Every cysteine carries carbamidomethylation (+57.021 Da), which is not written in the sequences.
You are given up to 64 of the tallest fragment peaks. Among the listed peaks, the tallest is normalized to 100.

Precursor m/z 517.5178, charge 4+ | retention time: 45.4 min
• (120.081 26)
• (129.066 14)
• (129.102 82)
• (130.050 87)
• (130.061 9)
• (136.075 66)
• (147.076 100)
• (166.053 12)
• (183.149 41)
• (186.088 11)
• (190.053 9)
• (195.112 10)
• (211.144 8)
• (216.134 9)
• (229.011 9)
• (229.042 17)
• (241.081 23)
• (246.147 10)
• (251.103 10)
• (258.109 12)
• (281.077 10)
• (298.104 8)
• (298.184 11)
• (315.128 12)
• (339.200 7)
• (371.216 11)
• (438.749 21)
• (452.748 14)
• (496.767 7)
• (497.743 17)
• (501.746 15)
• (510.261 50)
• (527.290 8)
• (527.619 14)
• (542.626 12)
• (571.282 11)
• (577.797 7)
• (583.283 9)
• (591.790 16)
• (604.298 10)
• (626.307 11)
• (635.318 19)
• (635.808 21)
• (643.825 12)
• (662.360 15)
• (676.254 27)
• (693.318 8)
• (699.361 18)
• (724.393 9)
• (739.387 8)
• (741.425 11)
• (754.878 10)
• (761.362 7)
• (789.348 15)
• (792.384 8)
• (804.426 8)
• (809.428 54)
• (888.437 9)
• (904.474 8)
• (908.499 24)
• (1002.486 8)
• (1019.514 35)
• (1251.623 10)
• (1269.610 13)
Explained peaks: 147.076 (y1); 741.425 (b6); 371.216 (b6²⁺); 452.748 (b7²⁺); 1019.514 (b8); 510.261 (b8²⁺); 591.790 (b9²⁺); 1269.610 (b10); 699.361 (b11²⁺); 804.426 (b13²⁺); 129.066 (y1-H2O); 130.050 (y1-NH3); 258.109 (y2-NH3); 315.128 (y3-NH3); 211.144 (b2-NH3); 298.184 (b5-NH3²⁺); 724.393 (b6-NH3); 1002.486 (b8-NH3); 501.746 (b8-NH3²⁺); 583.283 (b9-NH3²⁺); 626.307 (b10-H2O²⁺); 186.088 (internal QG); 216.134 (internal SK); 251.103 (internal YS); 339.200 (internal PIQ); 136.075 (Imm-Y)
Match: KVRIDEYDYSKPIQGQQ [0.99]
Modifications: none
Calculated mass: 2066.0433 Da
Precursor mass error: -0.6 ppm
Explained intensity: 48%
Backbone bonds with an ion: 8 of 16
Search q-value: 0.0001
Protein match: Succinate dehydrogenase [ubiquinone] flavoprotein subunit, mitochondrial (SDHA, P31040)
Taxon: Homo sapiens
Order not shown by the fragments: K1-E6, P12-I13, Q14-Q16

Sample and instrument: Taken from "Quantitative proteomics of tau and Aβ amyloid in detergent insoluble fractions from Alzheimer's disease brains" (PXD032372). Species: Homo sapiens. Conditions of this sample: material: frontal cortex; clinical group: Alzheimer's disease. Cleavage enzyme: Lys-N. Fragmentation: HCD; instrument: Orbitrap Eclipse.